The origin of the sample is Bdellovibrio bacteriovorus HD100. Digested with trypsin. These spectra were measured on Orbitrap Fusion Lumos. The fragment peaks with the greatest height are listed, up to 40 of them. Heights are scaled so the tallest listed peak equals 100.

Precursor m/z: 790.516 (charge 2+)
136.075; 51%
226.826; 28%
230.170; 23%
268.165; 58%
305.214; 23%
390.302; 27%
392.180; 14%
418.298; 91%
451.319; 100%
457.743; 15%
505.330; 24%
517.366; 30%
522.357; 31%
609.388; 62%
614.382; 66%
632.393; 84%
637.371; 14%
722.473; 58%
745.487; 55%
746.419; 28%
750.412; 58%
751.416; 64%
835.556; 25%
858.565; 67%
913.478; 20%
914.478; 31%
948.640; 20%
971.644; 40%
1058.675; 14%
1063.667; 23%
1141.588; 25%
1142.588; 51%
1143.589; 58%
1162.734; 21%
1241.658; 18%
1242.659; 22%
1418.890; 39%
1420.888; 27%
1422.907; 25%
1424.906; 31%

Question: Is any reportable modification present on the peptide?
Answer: Yes, namely a TMTpro tag on the N-terminus and a TMTpro tag on K9.

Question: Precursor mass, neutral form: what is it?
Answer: The expression (m/z − 1.00728) × 2 evaluates to 1579.017 Da.

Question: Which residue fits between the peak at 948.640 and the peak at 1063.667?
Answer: Taking the difference yields 115.027, in agreement with aspartate (D), residue mass 115.027.

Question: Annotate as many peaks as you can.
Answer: 305.214: tag ion, 390.302: a1, 418.298: b1, 451.319: y1, 505.330: y2-NH3, 517.366: b2, 522.357: y2, 609.388: y3, 614.382: b3-H2O, 632.393: b3, 722.473: y4, 835.556: y5, 858.565: b5, 948.640: y6, 971.644: b6, 1058.675: b7, 1063.667: y7, 1162.734: y8

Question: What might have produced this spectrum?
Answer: (+304.21)-LVDLILSAK(+304.21) (prob. 99%)

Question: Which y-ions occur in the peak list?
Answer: y1, y2, y3, y4, y5, y6, y7 and y8.

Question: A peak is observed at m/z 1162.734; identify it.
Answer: Ion y8 is the peak at m/z 1162.734: the last 8 residues (VDLILSAK), charge 1+.